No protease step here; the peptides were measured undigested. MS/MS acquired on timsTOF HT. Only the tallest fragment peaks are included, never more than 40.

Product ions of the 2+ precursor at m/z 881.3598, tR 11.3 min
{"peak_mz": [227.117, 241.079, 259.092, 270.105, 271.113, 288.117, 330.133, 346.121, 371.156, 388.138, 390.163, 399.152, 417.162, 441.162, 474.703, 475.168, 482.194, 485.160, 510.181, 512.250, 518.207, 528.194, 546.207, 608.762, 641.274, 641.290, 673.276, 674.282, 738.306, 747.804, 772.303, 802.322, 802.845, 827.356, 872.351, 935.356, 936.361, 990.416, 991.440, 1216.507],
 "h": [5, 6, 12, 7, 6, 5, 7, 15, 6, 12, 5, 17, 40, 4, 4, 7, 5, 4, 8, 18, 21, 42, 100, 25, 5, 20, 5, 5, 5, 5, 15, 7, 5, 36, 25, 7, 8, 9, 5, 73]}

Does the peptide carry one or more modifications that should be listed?
No, there is none to report.

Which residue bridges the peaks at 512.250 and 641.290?
That is a gap of 129.040, so it matches glutamate (E) (residue mass 129.043).

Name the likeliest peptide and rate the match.
ASEEEPEYGEESRSY
Probability correct: 0.99

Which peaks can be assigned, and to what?
y4 (512.25), y5 +E (641.29), y7 +GE (827.36), y8 +Y (990.42), y10 +PE (1216.51), y10²⁺ (608.76), y11²⁺ +E (673.28), y13²⁺ +EE (802.32), b3 +ASE (288.12), b4 +E (417.16), b5 +E (546.21), b7 +PE (772.30), b8 +Y (935.36), b3-H2O (270.11), b4-H2O (399.15), b5-H2O (528.19), b13-H2O²⁺ (738.31), a5 (518.21), parent-H2O²⁺ (872.35), int. EE (259.09), int. EEE (388.14), int. PEY (390.16), int. SEEE (475.17), b8+i (936.36)

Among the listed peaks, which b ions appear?
b3, b4, b5, b7 and b8.